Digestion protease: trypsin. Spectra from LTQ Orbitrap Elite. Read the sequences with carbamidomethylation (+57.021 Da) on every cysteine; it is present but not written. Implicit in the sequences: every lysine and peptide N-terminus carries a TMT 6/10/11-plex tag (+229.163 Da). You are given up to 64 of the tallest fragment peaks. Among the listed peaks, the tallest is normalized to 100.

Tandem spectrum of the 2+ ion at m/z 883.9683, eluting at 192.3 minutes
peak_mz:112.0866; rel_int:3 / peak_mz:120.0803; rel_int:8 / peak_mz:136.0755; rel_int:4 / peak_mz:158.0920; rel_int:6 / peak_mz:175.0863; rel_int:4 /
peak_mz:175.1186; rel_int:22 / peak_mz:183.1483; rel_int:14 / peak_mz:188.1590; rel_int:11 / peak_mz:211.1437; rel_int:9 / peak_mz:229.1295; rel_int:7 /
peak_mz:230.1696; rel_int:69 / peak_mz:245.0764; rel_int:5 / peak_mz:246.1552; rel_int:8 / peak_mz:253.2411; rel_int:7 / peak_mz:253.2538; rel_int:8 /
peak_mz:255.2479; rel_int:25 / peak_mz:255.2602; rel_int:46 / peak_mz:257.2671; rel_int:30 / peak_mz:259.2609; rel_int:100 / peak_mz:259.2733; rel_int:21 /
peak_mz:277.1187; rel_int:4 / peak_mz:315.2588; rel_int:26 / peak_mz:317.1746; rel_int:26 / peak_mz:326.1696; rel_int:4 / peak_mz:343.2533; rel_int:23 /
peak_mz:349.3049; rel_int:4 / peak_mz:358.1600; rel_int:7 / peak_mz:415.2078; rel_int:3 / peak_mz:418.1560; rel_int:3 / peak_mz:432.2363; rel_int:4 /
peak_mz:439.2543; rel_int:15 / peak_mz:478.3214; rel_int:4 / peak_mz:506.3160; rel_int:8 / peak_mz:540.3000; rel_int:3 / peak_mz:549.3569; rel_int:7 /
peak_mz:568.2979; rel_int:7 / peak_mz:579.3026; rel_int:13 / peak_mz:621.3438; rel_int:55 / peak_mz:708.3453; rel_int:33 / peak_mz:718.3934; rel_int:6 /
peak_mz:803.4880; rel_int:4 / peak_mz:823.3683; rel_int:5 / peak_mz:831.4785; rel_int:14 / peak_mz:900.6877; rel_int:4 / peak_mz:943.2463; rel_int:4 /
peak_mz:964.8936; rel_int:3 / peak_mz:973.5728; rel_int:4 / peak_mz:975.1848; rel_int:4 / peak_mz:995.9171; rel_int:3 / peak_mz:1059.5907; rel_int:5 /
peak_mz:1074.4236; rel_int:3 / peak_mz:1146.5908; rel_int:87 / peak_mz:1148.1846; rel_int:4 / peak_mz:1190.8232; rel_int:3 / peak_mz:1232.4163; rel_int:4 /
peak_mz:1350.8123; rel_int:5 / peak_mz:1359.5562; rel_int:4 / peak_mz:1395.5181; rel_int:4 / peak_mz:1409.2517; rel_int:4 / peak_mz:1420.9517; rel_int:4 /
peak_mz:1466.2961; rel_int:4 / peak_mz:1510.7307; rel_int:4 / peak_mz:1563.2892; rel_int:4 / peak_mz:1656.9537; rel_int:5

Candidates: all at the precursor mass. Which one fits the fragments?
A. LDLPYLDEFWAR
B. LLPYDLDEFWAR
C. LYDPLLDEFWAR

Answer: C

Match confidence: 99%
Explained peaks: immonium R-17 = 112.09; immonium F = 120.08; immonium Y = 136.08; y1-17 = 158.09; y1 = 175.12; int PL-28 = 183.15; int PL = 211.14; y2-17 = 229.13; tag ion = 230.17; int DE = 245.08; y2 = 246.16; int EF = 277.12; a1 = 315.26; int DPL = 326.17; b1 = 343.25; int LDE = 358.16; y3-17 = 415.21; y3 = 432.24; int DPLL = 439.25; a2 = 478.32; b2 = 506.32; int PLLDE = 568.30; y4 = 579.30; b3 = 621.34; y5 = 708.35; b4 = 718.39; a5 = 803.49; y6 = 823.37; b5 = 831.48; b7 = 1059.59; y9 = 1146.59